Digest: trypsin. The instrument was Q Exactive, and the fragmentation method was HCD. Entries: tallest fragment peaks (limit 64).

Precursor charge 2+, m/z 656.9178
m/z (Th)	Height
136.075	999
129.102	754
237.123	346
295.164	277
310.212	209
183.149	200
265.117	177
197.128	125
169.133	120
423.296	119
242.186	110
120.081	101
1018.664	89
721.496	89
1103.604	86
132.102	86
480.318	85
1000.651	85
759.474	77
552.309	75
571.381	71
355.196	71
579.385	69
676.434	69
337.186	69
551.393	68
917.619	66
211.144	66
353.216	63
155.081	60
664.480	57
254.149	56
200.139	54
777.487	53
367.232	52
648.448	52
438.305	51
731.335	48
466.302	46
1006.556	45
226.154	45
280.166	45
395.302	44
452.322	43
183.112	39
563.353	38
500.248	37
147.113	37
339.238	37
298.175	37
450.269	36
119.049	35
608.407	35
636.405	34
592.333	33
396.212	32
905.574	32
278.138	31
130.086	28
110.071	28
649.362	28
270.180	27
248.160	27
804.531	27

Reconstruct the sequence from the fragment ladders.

The neutral mass of the precursor (m/z 656.9178, 2+) is 1311.821 Da.

Starting from water plus a proton (19.018), the y series reads from the C-terminus:
y1 132.102: +113.084 = L/I
y2 295.164: +163.062 = Y
y3 396.212: +101.048 = T
y5 592.333: +196.121 = a gap (could be P + V, in either order)
Intact peptide (MH+) less the final y ion: 720.50 = an unassigned stretch

From the N-terminus, the b series, with one proton (1.007) as its origin:
b2 242.186: +241.179 = a gap (could be K + L/I, in either order)
b3 339.238: +97.052 = P
b4 438.305: +99.067 = V
b5 551.393: +113.088 = L/I
b6 664.480: +113.087 = L/I
b7 721.496: +57.016 = G
b9 917.619: +196.123 = a gap (could be P + V, in either order)
b10 1018.664: +101.045 = T
(MH+ - H2O) less the final b ion: 276.15 = a gap (could be L/I + Y, in either order)

Together the steps give <241.179>PVLLG<196.123>TYL, with each open stretch written as its mass. L is written for L/I.

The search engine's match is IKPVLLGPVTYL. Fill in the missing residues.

Gap 241.179 -> IK (241.179)
Gap 196.123 -> PV (196.121)
Whole peptide: calculated 1311.817 Da, measured 1311.821.

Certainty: 99%
Assigned peaks: 132.102 [y1+], 136.075 [imm(Y)], 242.186 [b2+], 254.149 [int GPV], 280.166 [int PVT-H2O], 295.164 [y2+], 298.175 [int PVT], 310.212 [int PVL], 339.238 [b3+], 355.196 [int GPVT], 367.232 [int LGPV], 396.212 [y3+], 423.296 [int PVLL], 438.305 [b4+], 480.318 [int PVLLG], 551.393 [b5+], 592.333 [y5+], 664.480 [b6+], 721.496 [b7+], 917.619 [b9+], 1000.651 [b10-H2O+], 1018.664 [b10+]